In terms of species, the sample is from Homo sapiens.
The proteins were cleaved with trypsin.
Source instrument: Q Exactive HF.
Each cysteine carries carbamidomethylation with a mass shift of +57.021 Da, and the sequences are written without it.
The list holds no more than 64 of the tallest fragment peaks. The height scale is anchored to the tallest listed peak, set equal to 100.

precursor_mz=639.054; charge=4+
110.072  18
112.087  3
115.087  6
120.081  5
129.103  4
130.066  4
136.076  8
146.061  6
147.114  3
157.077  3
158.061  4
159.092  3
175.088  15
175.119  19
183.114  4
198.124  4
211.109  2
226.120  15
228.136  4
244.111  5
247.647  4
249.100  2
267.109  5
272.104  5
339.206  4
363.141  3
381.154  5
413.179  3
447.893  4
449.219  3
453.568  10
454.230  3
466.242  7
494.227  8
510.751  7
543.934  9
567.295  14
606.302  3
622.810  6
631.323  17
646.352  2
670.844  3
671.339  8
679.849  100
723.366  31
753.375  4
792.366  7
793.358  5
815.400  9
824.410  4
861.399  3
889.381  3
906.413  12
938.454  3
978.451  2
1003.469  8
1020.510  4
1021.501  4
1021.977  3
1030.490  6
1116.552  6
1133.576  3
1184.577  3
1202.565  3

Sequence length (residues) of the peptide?
Peptide length = 20 residues.

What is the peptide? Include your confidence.
1. LNEHPSNNW[Oxidation]SPQLSYFEYRR	fairly confident

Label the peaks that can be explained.
Imm-H at 110.07 | Imm-R-17 at 112.09 | Imm-F at 120.08 | Imm-Y at 136.08 | Imm-W at 159.09 | y1 at 175.12 | internal-PQ-28 at 198.12 | b2-17 at 211.11 | internal-PQ at 226.12 | b2 at 228.14 | y3(2+) at 247.65 | internal-EH-18 at 249.10 | internal-EH at 267.11 | internal-PQL at 339.21 | internal-NEH-18 at 363.14 | internal-NEH at 381.15 | internal-PSNN at 413.18 | internal-EYR at 449.22 | y10(3+) at 453.57 | y7(2+) at 510.75 | y8(2+) at 567.30 | y4-17 at 606.30 | y9-17(2+) at 622.81 | y9(2+) at 631.32 | y10-18(2+) at 670.84 | y10-17(2+) at 671.34 | y10(2+) at 679.85 | y11(2+) at 723.37 | y5-17 at 753.38 | b7 at 792.37 | y12-18(2+) at 815.40 | y12(2+) at 824.41 | b8-17 at 889.38 | b8 at 906.41 | y14(2+) at 938.45 | y7-17 at 1003.47 | y16-17(2+) at 1021.98 | y16(2+) at 1030.49 | y8-17 at 1116.55 | y8 at 1133.58

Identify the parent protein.
Laminin subunit gamma-2 (LAMC2, Q13753), residues 319 to 338.

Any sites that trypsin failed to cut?
Number missed: 1, directly after R19.

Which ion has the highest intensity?
That's y10(2+) at m/z 679.849, in other words the last 10 residues (PQLSYFEYRR), charge 2+.

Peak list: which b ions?
b2, b7 and b8.